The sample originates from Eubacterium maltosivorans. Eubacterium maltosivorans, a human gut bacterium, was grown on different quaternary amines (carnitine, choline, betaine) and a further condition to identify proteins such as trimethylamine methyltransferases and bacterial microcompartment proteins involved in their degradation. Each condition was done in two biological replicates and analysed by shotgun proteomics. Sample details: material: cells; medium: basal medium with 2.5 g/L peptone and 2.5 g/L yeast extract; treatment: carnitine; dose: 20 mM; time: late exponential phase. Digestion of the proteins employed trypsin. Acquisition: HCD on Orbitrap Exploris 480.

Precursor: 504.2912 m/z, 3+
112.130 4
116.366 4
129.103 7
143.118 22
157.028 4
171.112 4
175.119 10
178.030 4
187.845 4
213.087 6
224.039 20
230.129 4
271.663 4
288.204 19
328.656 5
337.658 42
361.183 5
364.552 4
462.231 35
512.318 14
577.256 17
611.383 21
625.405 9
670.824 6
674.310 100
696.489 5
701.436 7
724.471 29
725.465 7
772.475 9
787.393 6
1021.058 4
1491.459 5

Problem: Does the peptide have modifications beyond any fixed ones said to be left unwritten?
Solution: The answer is no.

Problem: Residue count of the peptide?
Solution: The peptide has 14 residues.

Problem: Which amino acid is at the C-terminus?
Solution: R (arginine).

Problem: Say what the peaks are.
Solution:
  175.119 y1 +R
  361.183 y3 +GE
  462.231 y4 +T
  577.256 y5 +D
  674.310 y6 +P
  337.658 y6^2+
  787.393 y7 +L
  512.318 b5
  611.383 b6 +V
  724.471 b7 +L
  328.656 y6-H2O^2+
  213.087 internal-PD

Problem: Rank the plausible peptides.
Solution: GKNIVVLLPDTGER
ID confidence: 99%

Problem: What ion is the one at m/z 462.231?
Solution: m/z 462.231 = y4; the last 4 residues (TGER), charge 1+.

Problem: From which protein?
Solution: Cysteine synthase (cysK, A0A4P9CC48), residues 288 to 301.

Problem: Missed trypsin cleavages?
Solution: 1 altogether: after K2.